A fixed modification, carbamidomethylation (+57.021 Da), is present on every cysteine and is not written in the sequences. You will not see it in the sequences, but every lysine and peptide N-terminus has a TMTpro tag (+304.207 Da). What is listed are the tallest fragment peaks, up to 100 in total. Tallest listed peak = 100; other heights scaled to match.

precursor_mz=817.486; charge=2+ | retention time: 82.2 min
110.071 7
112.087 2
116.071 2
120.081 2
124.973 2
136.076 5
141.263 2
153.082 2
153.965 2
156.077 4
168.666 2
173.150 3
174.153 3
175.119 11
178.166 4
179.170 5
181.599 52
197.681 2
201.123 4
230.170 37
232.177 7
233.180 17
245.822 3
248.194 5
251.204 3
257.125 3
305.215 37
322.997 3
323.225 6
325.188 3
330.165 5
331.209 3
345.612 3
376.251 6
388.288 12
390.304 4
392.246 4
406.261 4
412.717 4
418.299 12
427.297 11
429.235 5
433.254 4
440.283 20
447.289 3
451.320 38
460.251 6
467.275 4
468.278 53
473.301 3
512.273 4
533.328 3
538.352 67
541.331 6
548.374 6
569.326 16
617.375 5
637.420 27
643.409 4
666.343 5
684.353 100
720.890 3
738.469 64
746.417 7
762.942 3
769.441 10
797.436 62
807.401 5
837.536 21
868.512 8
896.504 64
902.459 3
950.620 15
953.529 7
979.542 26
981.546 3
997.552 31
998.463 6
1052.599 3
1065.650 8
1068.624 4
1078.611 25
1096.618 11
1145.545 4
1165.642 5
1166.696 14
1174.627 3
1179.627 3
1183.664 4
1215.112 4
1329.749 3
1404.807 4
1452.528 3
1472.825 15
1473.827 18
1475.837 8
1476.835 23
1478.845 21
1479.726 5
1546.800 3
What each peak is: 451.320 = y1 +K; 538.352 = y2 +S; 637.420 = y3 +V; 738.469 = y4 +T; 837.536 = y5 +V; 950.620 = y6 +L; 1065.650 = y7 +D; 533.328 = y7^2; 1166.696 = y8 +T; 468.278 = b1 +Y; 569.326 = b2 +T; 684.353 = b3 +D; 797.436 = b4 +L; 896.504 = b5 +V; 997.552 = b6 +T; 1096.618 = b7 +V; 1183.664 = b8 +S; 666.343 = b3-H2O; 979.542 = b6-H2O; 1078.611 = b7-H2O; 1165.642 = b8-H2O; 440.283 = a1; 541.331 = a2; 769.441 = a4; 868.512 = a5; 1068.624 = a7; 201.123 = int. VT; 330.165 = int. TDL; 429.235 = int. TDLV; 136.076 = immonium Y; 305.215 = tag ion
First choice: YTDLVTVSK
How sure: very strong
Not ruled out: none close
Formula: C62[13C]14H126N12[15N]4O22
Calculated monoisotopic mass: 1632.9584 Da
Bonds covered: 8 of 8
Protein match: Ras GTPase-activating-like protein IQGAP2 (Iqgap2, Q3UQ44)
Organism: Mus musculus
Neutral mass: 1632.957 Da

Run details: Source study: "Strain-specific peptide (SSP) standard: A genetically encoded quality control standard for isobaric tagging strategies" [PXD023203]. Origin (species): Mus musculus. Sample conditions: material: liver; mixed channels: liver from 8 mouse strains (129S1/SvImJ, A/J, C57BL/6J, CAST/EiJ, NOD/ShiLtJ, NZO/HlLtJ, PWK/PhJ, WSB/EiJ). Enzyme: trypsin. The instrument in this experiment was Orbitrap Eclipse; ions were fragmented by HCD.